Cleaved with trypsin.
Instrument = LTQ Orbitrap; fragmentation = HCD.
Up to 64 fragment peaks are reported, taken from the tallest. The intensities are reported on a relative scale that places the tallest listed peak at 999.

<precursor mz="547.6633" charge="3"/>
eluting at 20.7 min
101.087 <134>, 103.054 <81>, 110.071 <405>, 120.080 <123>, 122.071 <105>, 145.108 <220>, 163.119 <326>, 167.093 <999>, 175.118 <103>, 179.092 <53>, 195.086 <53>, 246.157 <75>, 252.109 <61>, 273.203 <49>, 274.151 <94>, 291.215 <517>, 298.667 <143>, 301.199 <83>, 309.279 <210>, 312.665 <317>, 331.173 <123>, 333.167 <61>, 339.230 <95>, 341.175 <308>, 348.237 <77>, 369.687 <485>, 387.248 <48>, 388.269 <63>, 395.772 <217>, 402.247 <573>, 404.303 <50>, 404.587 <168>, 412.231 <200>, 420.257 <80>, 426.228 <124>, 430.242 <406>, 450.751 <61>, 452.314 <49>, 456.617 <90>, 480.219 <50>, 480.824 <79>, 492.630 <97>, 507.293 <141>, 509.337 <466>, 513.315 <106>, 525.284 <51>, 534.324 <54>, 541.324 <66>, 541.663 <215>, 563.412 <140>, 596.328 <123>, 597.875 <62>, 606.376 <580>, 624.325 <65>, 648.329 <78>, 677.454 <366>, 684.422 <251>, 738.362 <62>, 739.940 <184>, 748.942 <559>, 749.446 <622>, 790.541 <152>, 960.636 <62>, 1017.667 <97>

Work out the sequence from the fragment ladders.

With a charge of 3+, the precursor at m/z 547.6633 amounts to 1639.968 Da as a neutral molecule.

y series from the C-terminal end, starting value H2O + H+ (19.018):
y1 291.215: +272.197 = K(+144.10)
y2 563.412: +272.197 = K(+144.10)
y3 677.454: +114.042 = N
y4 790.541: +113.087 = L/I
y6 960.636: +170.095 = a gap, perhaps A + V, or G + L/I
y7 1017.667: +57.031 = G
What remains between the final y ion and the whole peptide (MH+)? 623.31 = an open gap

b ions, from the N-terminus, starting at a proton (1.007):
b1 274.151: +273.144 = E with the terminal +144.10
b2 331.173: +57.022 = G
b3 430.242: +99.069 = V
b4 624.325: +194.083 = H(+57.02)
b 738.362: +114.037 = a gap consistent with N, or G + G

Between the cleavages of b 738.362 and y 960.636, by the precursor mass: 57.02 = G
Between the cleavages of b 738.362 and y 790.541, by the precursor mass: 113.08 = L/I

Answer: the peptide is (itraq4)-EGVH(cam)GGLINK(itraq4)K(itraq4), with calculated mass 1639.974 Da. The ladders do not distinguish L from I.

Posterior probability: 90%
Annotation:
110.071	immonium H
145.108	cleaved tag
246.157	a1
252.109	internal H(cam)G
273.203	y1-H2O
274.151	b1
291.215	y1
312.665	b4²⁺
331.173	b2
339.230	y3²⁺
341.175	b5²⁺
369.687	b6²⁺
387.248	internal NK(itraq4)
395.772	y4²⁺
402.247	a3
404.587	y8³⁺
412.231	b3-H2O
426.228	b7²⁺
430.242	b3
452.314	y5²⁺
456.617	y10³⁺
480.824	y6²⁺
509.337	y7²⁺
541.663	precursor-H2O³⁺
563.412	y2
596.328	a4
606.376	y8²⁺
624.325	b4
677.454	y3
684.422	y10²⁺
738.362	b6
790.541	y4
960.636	y6
1017.667	y7